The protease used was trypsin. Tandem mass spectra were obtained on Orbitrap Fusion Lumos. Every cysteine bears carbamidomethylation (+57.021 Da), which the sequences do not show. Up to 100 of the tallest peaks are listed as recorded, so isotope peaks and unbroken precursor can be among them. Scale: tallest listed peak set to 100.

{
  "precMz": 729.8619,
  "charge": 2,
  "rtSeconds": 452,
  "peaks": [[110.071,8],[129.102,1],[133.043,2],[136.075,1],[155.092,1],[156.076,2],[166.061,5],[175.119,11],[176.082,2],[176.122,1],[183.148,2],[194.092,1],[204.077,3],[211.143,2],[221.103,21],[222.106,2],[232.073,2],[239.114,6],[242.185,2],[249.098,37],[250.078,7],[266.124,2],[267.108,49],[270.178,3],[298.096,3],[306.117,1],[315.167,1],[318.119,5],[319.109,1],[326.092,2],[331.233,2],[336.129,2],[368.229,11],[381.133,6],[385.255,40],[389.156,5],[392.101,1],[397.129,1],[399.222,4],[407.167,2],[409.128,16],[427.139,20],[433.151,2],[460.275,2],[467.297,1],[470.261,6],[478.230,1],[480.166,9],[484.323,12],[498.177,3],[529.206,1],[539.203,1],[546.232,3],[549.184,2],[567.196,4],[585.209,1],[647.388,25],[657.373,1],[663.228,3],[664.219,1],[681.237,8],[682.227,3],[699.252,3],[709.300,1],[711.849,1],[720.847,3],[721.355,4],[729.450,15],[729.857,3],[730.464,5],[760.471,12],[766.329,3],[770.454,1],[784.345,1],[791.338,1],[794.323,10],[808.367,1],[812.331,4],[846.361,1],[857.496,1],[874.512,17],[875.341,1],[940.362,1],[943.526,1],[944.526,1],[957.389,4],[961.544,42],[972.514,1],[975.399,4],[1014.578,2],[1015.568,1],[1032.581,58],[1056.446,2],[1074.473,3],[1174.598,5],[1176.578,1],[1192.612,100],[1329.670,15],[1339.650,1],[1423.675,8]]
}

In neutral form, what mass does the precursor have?
1457.709 Da; that is (m/z − 1.00728) times 2.

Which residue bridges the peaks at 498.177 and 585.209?
A difference of 87.032 is observed; it matches serine (S), residue mass 87.032.

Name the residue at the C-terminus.
It is arginine (R).

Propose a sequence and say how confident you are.
EHCASNIYVPIR
P(correct): 99%

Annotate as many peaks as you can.
110.071 imm(H), 133.043 imm(C(cam)), 136.075 imm(Y), 175.119 y(1), 176.122 y(1) 13C, 183.148 internal PI-CO, 211.143 internal PI, 232.073 internal CA, 239.114 a(2), 249.098 b(2)-H2O, 267.108 b(2), 298.096 internal HC, 315.167 internal SNI, 319.109 internal CAS, 368.229 y(3)-NH3, 385.255 y(3), 409.128 b(3)-H2O, 427.139 b(3), 433.151 internal CASN, 467.297 y(4)-NH3, 478.230 internal SNIY, 480.166 b(4)-H2O, 484.323 y(4), 498.177 b(4), 567.196 b(5)-H2O, 585.209 b(5), 647.388 y(5), 681.237 b(6)-H2O, 682.227 b(6)-NH3, 699.252 b(6), 729.857 precursor²⁺, 760.471 y(6), 784.345 a(7), 794.323 b(7)-H2O, 812.331 b(7), 874.512 y(7), 943.526 y(8)-H2O, 944.526 y(8)-NH3, 957.389 b(8)-H2O, 961.544 y(8), 975.399 b(8), 1014.578 y(9)-H2O, 1032.581 y(9), 1056.446 b(9)-H2O, 1074.473 b(9), 1174.598 y(10)-H2O, 1192.612 y(10), 1329.670 y(11)

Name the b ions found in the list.
b2, b3, b4, b5, b6, b7, b8 and b9.

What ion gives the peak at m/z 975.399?
At m/z 975.399 the ion is b(8), which denotes the first 8 residues (EHCASNIY), charge 1+.

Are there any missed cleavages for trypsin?
It has none.

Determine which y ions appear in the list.
y1, y3, y4, y5, y6, y7, y8, y9, y10 and y11.